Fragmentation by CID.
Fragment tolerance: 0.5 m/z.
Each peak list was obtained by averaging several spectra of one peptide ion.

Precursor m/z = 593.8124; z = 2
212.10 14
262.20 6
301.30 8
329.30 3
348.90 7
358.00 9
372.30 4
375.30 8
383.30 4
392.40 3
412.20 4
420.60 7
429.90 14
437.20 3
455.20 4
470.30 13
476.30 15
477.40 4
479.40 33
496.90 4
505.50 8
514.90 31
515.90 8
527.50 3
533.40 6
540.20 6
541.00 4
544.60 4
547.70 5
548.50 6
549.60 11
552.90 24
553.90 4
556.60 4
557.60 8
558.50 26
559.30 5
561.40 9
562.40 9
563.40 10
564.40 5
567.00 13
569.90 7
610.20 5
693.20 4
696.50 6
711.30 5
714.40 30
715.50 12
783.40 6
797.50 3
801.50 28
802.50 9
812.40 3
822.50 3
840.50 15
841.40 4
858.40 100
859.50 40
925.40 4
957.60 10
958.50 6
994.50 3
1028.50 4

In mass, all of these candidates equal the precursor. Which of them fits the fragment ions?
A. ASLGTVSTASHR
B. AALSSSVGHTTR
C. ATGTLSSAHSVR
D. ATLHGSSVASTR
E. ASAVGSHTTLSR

E, namely ASAVGSHTTLSR.

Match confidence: secure
Peaks accounted for: 212.10 is b3-H2O, 262.20 is y2, 301.30 is a4, 329.30 is b4, 375.30 is y3, 429.90 is y8 2+, 455.20 is b6-H2O, 470.30 is y9-H2O 2+, 476.30 is y4, 477.40 is y4 M+1, 479.40 is y9 2+, 514.90 is y10 2+, 558.50 is y11 2+, 610.20 is b7, 693.20 is b8-H2O, 696.50 is y6-H2O, 711.30 is b8, 714.40 is y6, 715.50 is y6 M+1, 783.40 is y7-H2O, 801.50 is y7, 802.50 is y7 M+1, 812.40 is b9, 840.50 is y8-H2O, 858.40 is y8, 859.50 is y8 M+1, 925.40 is b10, 957.60 is y9, 958.50 is y9 M+1, 994.50 is b11-H2O, 1028.50 is y10